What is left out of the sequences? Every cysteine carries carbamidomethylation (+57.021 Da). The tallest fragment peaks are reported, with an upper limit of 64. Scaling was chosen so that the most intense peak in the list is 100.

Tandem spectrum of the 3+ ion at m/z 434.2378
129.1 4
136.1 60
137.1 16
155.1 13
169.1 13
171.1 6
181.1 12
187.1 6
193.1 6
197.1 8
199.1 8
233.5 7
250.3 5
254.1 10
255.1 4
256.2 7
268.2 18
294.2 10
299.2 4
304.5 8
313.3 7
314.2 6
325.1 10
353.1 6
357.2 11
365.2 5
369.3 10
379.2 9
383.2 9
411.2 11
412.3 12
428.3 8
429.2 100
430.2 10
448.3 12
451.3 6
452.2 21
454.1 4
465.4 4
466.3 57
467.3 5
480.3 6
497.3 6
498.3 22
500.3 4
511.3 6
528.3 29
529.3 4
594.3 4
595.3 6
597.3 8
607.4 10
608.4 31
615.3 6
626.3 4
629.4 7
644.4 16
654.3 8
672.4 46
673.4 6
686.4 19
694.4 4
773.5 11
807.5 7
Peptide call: R(+10.01)FDVSGYPTLK(+8.01) (confidence 50%); alternatively R(+10.01)FDVSGYPTIK(+8.01) (confidence 50%)
Fragment annotation (top candidate): 155.1 [y(1)], 268.2 [y(2)], 369.3 [y(3)], 466.3 [y(4)], 629.4 [y(5)], 686.4 [y(6)], 773.5 [y(7)], 429.2 [b(3)], 528.3 [b(4)], 615.3 [b(5)], 672.4 [b(6)], 448.3 [y(4)-18], 411.2 [b(3)-18], 597.3 [b(5)-18], 654.3 [b(6)-18], 136.1 [imm Y], 430.2 [b(3) M+1], 467.3 [y(4) M+1], 529.3 [b(4) M+1], 673.4 [b(6) M+1]

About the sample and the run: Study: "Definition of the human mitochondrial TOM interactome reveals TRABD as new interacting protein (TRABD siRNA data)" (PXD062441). The origin of the sample is Homo sapiens. Sample conditions: strain: HEK293 Flp-In T-REx; material: whole cell lysate; medium: SILAC DMEM high glucose with 10% dialyzed FBS; time: 72 h after siRNA transfection; silac mix: TRABD siRNA versus non-targeting siRNA. The peptides result from digestion with trypsin. Measured on Orbitrap Ascend (HCD). Expect fragment mass errors of up to 0.5 m/z.